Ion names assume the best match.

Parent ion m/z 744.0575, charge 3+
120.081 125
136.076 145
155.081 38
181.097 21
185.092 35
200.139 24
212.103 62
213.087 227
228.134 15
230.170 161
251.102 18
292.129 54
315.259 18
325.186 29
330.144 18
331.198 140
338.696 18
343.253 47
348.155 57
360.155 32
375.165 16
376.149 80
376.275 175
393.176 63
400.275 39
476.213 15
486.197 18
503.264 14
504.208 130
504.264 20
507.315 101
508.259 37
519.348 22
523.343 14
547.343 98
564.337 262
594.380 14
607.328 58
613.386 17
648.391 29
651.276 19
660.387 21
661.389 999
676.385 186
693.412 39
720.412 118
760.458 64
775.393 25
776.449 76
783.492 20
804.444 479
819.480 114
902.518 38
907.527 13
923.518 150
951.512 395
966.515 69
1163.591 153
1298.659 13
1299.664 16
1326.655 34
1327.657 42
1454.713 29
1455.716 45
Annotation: 804.44 is b5, 951.51 is b6, 564.34 is y3, 213.09 is PD internal, 676.39 is b4, 376.28 is y1, 230.17 is tag ion, 1163.59 is b8, 923.52 is a6, 136.08 is Y immonium, 504.21 is PDYQ internal, 120.08 is F immonium, 507.32 is y2, 547.34 is b3, 376.15 is PDY internal, 776.45 is y5, 292.13 is YQ internal, 343.25 is b1, 1455.72 is b10 iso1, 1327.66 is b9 iso1, 400.28 is b2, 185.09 is PD-CO internal, 1326.66 is b9, 360.16 is FPD internal, 1454.71 is b10, 648.39 is a4, 200.14 is QV-CO internal, 519.35 is a3, 315.26 is a1, 1299.66 is a9 iso1, 228.13 is QV internal, 1298.66 is a9
Match: [TMT6plex]-LGFEQFPDYQVP[Oxidation]GMK[TMT6plex], 55%; else [TMT6plex]-LGFEQFP[Oxidation]DYQVPGMK[TMT6plex], 40%
The peaks do not settle the modification site.
From protein: Proteasome subunit beta type-1 (Prosbeta6, P40304); Taxon: Drosophila melanogaster

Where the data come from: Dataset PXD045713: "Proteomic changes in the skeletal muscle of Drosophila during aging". The sample derives from Drosophila melanogaster. Experimental condition: run type: fraction series; strain: w1118; material: thorax (skeletal muscle), male; mixed conditions: age 1 week and 8 weeks; fraction: 1. Proteins were proteolysed with trypsin. Instrument used: Orbitrap Fusion. Fragmentation used: HCD.